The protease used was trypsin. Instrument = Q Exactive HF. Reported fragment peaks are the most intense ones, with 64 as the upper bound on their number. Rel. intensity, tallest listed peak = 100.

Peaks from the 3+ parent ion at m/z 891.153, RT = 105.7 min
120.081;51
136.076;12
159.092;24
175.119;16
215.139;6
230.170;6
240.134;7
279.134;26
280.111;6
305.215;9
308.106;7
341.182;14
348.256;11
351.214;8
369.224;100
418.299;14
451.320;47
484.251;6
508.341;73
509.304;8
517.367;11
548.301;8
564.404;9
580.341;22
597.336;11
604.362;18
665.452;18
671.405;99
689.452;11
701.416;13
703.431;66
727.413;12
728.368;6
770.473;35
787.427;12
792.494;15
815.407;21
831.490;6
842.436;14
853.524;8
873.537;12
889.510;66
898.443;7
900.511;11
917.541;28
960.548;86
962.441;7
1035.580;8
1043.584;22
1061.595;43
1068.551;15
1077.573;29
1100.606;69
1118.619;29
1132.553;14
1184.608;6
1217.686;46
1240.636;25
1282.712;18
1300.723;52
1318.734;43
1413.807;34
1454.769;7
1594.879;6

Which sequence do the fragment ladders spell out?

The precursor ion (m/z 891.153, charge 3+) has a neutral mass of 2670.437 Da.

The y ladder begins at 19.018 (water plus a proton) and is read from the C-terminus:
y1 451.320: +432.302 = K(+304.21)
y2 508.341: +57.021 = G
y3 671.405: +163.064 = Y
y4 770.473: +99.068 = V
y5 917.541: +147.068 = F
y6 1077.573: +160.032 = C(+57.02)
y7 1240.636: +163.063 = Y
y9 1454.769: +214.133 = a gap, perhaps L/I + T
How far from the last y ion to MH+? 1216.68 = a stretch of undetermined residues

b ions: N-terminus first, starting mass one proton (1.007):
b? 604.362: +603.355 = a gap, perhaps L/I + W, after taking off the terminal +304.21
b? 703.431: +99.069 = V
b? 889.510: +186.079 = W
b? 960.548: +71.038 = A
b? 1061.595: +101.047 = T
b? 1118.619: +57.024 = G
b? 1217.686: +99.067 = V
b? 1318.734: +101.048 = T
b? 1594.879: +276.145 = a gap, perhaps L/I + Y

The complement of y 1240.636 lies 113.08 from b 1318.734: L/I

So far the sequence reads {603.355}VWATGVTLYC(cam)FVYGK(tmtpro), with masses in place of the unread parts. L stands for leucine or isoleucine, which have the same mass.

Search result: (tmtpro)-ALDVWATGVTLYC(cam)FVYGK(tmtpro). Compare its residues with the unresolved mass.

(tmtpro)-ALD weighs 603.355, for the gap of 603.355.
Whole peptide: calculated 2670.438 Da, measured 2670.437.

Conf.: almost certain
Marked peaks:
* 671.405 = y3
* 960.548 = b6
* 508.341 = y2
* 1100.606 = b8-H2O
* 889.510 = b5
* 703.431 = b4
* 1300.723 = b10-H2O
* 120.081 = F immonium
* 451.320 = y1
* 1217.686 = b9
* 1318.734 = b10
* 1061.595 = b7
* 770.473 = y4
* 1413.807 = b11-H2O
* 1077.573 = y6
* 1118.619 = b8
* 917.541 = y5
* 1240.636 = y7
* 159.092 = W immonium
* 1043.584 = b7-H2O
* 604.362 = b3
* 136.076 = Y immonium
* 348.256 = a1
* 900.511 = y5-NH3
* 305.215 = whole tag
* 1454.769 = y9
* 308.106 = int C(cam)F
* 1594.879 = b12
* 280.111 = int C(cam)F-CO
* 215.139 = int TL